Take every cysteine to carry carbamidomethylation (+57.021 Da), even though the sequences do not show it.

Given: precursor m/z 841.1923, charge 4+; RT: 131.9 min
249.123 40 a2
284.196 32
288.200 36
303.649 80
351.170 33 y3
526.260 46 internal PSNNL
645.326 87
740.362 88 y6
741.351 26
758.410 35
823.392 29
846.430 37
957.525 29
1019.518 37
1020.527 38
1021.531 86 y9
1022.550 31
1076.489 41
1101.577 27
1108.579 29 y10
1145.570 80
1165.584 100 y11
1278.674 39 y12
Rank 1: EFIDAVKNNIPSNNLVDTVIGSPALFLEGM[Oxidation]K
Estimated probability: 60%
Also possible: something unlisted (40%)
Observed mass: 3360.740 Da

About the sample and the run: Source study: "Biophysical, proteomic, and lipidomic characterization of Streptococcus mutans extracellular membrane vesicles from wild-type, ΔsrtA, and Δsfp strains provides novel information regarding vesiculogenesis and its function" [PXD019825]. Organism of origin: Streptococcus mutans serotype C. The sample: material: cytoplasmic membrane; medium: Terleckyj defined medium; genotype: srtA deletion. Proteins were digested with trypsin. The measurements were made on Q Exactive HF.